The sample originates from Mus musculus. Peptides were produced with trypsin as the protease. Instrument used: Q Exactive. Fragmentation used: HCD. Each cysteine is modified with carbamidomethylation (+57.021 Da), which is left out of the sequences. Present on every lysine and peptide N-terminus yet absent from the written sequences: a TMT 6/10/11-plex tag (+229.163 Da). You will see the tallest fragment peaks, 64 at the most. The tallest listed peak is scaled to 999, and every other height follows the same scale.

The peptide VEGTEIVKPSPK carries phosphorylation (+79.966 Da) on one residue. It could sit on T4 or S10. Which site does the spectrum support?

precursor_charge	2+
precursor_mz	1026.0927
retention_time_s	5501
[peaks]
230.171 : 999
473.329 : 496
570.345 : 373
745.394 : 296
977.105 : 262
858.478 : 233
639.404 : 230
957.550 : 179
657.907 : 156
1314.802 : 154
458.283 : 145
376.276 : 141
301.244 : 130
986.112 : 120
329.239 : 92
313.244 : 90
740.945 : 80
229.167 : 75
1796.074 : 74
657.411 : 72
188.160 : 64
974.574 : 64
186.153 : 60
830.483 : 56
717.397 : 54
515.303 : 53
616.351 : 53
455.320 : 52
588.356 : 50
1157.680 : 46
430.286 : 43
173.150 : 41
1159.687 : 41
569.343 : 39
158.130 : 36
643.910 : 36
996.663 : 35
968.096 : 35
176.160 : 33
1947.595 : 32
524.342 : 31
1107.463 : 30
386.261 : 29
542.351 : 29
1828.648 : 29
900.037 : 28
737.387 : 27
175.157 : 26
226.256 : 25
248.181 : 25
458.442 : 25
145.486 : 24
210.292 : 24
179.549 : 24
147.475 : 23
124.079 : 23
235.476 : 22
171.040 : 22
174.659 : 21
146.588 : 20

S10 fits b_5 at 745.394, b_6 at 858.478 and b_7 at 957.550; the alternative, T4, fails to. Answer: S10 (VEGTEIVKPS[Phospho]PK).

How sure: 99%
Marked peaks: 230.171 is cleaved tag; 301.244 is a_1; 329.239 is b_1; 376.276 is y_1; 430.286 is a_2; 455.320 is y_2-18; 458.283 is b_2; 473.329 is y_2; 515.303 is b_3; 542.351 is y_3-98; 588.356 is y_6-18^2; 616.351 is b_4; 639.404 is y_4-98; 657.907 is b_8^2; 717.397 is a_5; 737.387 is y_4; 740.945 is b_10-98^2; 745.394 is b_5; 830.483 is a_6; 858.478 is b_6; 957.550 is b_7; 977.105 is precursor-98^2; 996.663 is y_5-98; 1314.802 is b_8